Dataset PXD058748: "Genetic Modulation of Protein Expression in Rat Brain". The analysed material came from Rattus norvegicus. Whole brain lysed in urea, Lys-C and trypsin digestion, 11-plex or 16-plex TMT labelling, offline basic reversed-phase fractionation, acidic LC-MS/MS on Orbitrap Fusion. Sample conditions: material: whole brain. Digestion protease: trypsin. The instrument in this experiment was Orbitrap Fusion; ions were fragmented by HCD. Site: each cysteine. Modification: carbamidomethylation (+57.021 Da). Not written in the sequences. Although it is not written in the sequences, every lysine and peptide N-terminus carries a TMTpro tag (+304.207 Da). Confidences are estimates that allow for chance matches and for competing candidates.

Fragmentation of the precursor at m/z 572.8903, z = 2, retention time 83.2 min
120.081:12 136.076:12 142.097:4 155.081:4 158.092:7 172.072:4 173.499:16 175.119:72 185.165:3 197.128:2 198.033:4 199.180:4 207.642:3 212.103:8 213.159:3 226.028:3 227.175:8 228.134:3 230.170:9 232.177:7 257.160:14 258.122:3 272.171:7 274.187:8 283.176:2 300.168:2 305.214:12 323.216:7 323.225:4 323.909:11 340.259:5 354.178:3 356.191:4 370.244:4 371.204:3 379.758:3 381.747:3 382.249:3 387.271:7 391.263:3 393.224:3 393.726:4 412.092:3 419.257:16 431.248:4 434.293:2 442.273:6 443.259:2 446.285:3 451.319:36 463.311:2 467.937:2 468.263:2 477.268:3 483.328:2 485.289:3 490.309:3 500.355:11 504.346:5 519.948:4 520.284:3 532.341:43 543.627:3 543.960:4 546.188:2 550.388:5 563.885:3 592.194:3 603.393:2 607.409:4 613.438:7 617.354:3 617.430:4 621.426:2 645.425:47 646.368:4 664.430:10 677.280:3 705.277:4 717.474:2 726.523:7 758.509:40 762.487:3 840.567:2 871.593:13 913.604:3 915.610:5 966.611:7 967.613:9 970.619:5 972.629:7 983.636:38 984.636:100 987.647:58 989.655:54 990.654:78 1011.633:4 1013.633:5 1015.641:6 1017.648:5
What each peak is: 175.119 is y1 +R | 274.187 is y2 +V | 387.271 is y3 +L | 500.355 is y4 +L | 613.438 is y5 +I | 726.523 is y6 +L | 419.257 is b1 +N | 532.341 is b2 +L | 645.425 is b3 +I | 758.509 is b4 +L | 871.593 is b5 +L | 158.092 is y1-NH3 | 257.160 is y2-NH3 | 370.244 is y3-NH3 | 483.328 is y4-NH3 | 391.263 is a1 | 504.346 is a2 | 617.430 is a3 | 563.885 is parent-H2O(2+) | 340.259 is int LIL | 305.214 is intact tag
Top hit: NLILLVR
P(correct): 0.98
PTMs: only the fixed ones | Chemical formula: C47[13C]7H98N12[15N]2O12 | Monoisotopic mass: 1143.7664 Da | Intensity explained: 32% | Order taken from the database: none